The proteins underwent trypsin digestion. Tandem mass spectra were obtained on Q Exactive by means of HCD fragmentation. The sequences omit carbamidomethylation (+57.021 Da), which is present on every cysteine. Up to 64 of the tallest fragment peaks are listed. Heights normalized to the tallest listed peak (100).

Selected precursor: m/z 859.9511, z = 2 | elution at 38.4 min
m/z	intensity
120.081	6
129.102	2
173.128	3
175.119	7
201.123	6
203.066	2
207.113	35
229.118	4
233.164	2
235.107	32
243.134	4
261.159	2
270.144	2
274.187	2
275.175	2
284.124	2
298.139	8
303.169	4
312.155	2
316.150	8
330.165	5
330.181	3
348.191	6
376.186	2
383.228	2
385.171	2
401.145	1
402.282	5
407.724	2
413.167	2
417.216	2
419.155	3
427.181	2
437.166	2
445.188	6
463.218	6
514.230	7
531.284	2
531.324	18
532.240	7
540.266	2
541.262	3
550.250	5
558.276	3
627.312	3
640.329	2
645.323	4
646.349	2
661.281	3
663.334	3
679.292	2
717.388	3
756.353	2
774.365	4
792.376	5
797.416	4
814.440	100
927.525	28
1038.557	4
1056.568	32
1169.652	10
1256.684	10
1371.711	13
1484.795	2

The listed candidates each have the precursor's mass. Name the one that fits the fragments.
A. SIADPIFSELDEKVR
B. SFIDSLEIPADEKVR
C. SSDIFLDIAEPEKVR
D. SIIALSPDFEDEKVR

Answer: B (SFIDSLEIPADEKVR).

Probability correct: 99%
What each peak is:
| m/z | ion |
|---|---|
| 120.081 | imm. F |
| 173.128 | int SL-CO |
| 175.119 | y1 |
| 201.123 | int SL |
| 203.066 | int DS |
| 207.113 | a2 |
| 229.118 | int ID |
| 233.164 | int FI-CO |
| 235.107 | b2 |
| 243.134 | int LE |
| 261.159 | int FI |
| 274.187 | y2 |
| 284.124 | int PAD |
| 298.139 | int IDS-H2O |
| 312.155 | int SLE-H2O |
| 316.150 | int IDS |
| 330.165 | int SLE |
| 330.181 | b3-H2O |
| 348.191 | b3 |
| 376.186 | int FID |
| 402.282 | y3 |
| 407.724 | y7++ |
| 413.167 | int PADE |
| 463.218 | b4 |
| 531.324 | y4 |
| 532.240 | b5-H2O |
| 541.262 | int PADEK |
| 550.250 | b5 |
| 640.329 | int PADEKV |
| 645.323 | b6-H2O |
| 646.349 | y5 |
| 663.334 | b6 |
| 717.388 | y6 |
| 774.365 | b7-H2O |
| 792.376 | b7 |
| 797.416 | y7-NH3 |
| 814.440 | y7 |
| 927.525 | y8 |
| 1038.557 | y9-H2O |
| 1056.568 | y9 |
| 1169.652 | y10 |
| 1256.684 | y11 |
| 1371.711 | y12 |
| 1484.795 | y13 |